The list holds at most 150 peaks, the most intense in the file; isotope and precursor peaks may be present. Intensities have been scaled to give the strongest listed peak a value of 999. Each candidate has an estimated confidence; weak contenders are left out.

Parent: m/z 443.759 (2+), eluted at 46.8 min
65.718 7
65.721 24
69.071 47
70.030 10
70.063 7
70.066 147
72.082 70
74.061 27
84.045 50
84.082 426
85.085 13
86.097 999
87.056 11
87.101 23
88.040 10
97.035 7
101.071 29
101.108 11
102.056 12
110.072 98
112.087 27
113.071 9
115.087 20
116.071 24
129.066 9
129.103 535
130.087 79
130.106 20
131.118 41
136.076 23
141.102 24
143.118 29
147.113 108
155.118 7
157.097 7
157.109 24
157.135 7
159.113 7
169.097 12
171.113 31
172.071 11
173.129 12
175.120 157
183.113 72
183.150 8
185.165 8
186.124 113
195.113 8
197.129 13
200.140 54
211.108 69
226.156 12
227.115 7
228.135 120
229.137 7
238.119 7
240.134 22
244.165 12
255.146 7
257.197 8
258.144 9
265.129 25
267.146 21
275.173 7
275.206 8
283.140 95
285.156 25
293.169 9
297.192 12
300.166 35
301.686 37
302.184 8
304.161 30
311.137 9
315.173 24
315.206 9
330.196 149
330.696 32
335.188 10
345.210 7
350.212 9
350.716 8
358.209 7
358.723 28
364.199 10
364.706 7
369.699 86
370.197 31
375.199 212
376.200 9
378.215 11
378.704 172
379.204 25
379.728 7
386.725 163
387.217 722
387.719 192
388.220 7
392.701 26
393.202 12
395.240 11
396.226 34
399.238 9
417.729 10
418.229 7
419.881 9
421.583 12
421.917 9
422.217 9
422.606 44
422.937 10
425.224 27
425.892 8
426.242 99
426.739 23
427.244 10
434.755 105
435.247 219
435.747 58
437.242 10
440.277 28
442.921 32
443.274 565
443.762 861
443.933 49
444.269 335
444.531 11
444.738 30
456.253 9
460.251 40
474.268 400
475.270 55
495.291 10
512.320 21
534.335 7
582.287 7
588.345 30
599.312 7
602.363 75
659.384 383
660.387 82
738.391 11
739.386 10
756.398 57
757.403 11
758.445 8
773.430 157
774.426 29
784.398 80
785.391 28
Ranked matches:
  INGKVAER - 99%
Formula: C37H67N13O12
Theoretical neutral mass: 885.5032 Da
Explained intensity: 63%
Backbone bonds with an ion: 7 of 7
Source protein: Ribonucleoside-diphosphate reductase large subunit (RRM1, P23921)
Organism: Homo sapiens
Measured neutral mass: 885.503 Da
Order taken from the database: none
Interpreted peaks: 72.082 imm V, 84.045 imm E-H2O, 84.082 imm K-NH3, 85.085 imm K-NH3 M+1, 86.097 imm L/I, 87.056 imm N, 87.101 imm L/I M+1, 101.108 imm K, 102.056 imm E, 112.087 imm R-NH3, 143.118 int VA-CO, 157.109 y1-H2O, 171.113 int VA, 172.071 int NG, 175.120 y1, 186.124 int GK, 200.140 a2, 211.108 b2-NH3, 228.135 b2, 229.137 b2 M+1, 267.146 b3-H2O, 285.156 b3, 293.169 y5-NH3 2+, 300.166 int NGK, 301.686 y5 2+, 304.161 y2, 330.196 y6 2+, 330.696 y6 2+ M+1, 375.199 y3, 376.200 y3 M+1, 378.215 y7-H2O 2+, 378.704 y7-NH3 2+, 379.204 y7-NH3 2+ M+1, 387.217 y7 2+, 387.719 y7 2+ M+1, 388.220 y7 2+ M+2, 395.240 b4-H2O, 396.226 b4-NH3, 399.238 int NGKV, 434.755 precursor-H2O 2+, 435.247 precursor-NH3 2+, 435.747 precursor-NH3 2+ M+1, 443.762 precursor 2+, 456.253 y4-H2O, 474.268 y4, 475.270 y4 M+1, 495.291 b5-NH3, 512.320 b5, 602.363 y5, 659.384 y6, 660.387 y6 M+1, 756.398 y7-NH3, 757.403 y7-NH3 M+1, 773.430 y7

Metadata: The sample was taken from Homo sapiens. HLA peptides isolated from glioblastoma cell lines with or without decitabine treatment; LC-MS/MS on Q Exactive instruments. Conditions of this sample: material: glioblastoma cell line cells. Peptides were fragmented with HCD.